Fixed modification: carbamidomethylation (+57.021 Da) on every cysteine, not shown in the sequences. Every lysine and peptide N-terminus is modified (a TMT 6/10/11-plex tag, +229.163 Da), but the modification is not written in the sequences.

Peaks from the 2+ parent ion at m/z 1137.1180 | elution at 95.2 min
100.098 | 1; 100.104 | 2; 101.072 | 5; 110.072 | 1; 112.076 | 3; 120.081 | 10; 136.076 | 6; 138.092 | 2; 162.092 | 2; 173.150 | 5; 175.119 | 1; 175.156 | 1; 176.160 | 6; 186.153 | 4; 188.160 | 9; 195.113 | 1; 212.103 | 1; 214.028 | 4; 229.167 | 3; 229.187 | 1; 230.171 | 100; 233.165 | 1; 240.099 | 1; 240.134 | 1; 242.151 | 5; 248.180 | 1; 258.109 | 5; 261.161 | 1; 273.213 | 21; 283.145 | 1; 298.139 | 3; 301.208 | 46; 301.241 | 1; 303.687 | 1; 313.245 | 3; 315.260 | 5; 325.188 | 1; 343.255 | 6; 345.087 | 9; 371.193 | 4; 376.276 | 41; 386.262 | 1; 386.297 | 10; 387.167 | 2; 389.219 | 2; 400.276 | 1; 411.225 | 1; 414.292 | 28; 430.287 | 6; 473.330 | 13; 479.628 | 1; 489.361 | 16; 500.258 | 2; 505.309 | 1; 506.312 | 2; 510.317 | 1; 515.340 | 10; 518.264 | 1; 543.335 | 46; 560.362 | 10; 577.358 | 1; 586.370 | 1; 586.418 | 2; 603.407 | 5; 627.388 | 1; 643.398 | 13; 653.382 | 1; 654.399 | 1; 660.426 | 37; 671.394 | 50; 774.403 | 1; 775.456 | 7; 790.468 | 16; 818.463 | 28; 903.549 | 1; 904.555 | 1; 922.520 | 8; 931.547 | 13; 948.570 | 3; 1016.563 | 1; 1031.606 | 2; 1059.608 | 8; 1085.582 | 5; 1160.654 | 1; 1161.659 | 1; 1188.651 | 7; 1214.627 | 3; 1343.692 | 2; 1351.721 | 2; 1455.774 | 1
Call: ALEQFLQEYFDGNLK, probability 99%
Modified residues: only the fixed ones
Elemental formula: C100[13C]8H163N21[15N]2O30
Precursor mass error: +3.0 ppm
Intensity explained: 81%
Backbone bonds with an ion: 14 of 14
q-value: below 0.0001
From protein: Protein disulfide-isomerase A3 (Pdia3, P27773)
Position in protein: 348-362
Residues the ladder does not order: none
Peak labels: [(376.276, "y1"), (489.361, "y2"), (603.407, "y3"), (660.426, "y4"), (775.456, "y5"), (922.520, "y6"), (1085.582, "y7"), (1214.627, "y8"), (1455.774, "y10"), (301.208, "b1"), (414.292, "b2"), (543.335, "b3"), (671.394, "b4"), (818.463, "b5"), (931.547, "b6"), (1059.608, "b7"), (1188.651, "b8"), (1351.721, "b9"), (643.398, "y4-17"), (653.382, "b4-18"), (273.213, "a1"), (386.297, "a2"), (515.340, "a3"), (790.468, "a5"), (903.549, "a6"), (1031.606, "a7"), (1160.654, "a8"), (233.165, "int(FL-28)"), (240.099, "int(EQ-18)"), (242.151, "int(LQ)"), (258.109, "int(EQ)"), (261.161, "int(FL)"), (371.193, "int(LEQ)"), (389.219, "int(QFL)"), (518.264, "int(LEQF)"), (101.072, "imm(Q)"), (120.081, "imm(F)"), (136.076, "imm(Y)"), (230.171, "tag ion"), (1161.659, "a8 isotope")]

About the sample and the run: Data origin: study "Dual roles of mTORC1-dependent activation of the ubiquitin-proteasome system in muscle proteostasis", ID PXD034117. The sample was obtained from Mus musculus. Proteolysis was carried out with trypsin. What were the spectra measured on? Q Exactive HF.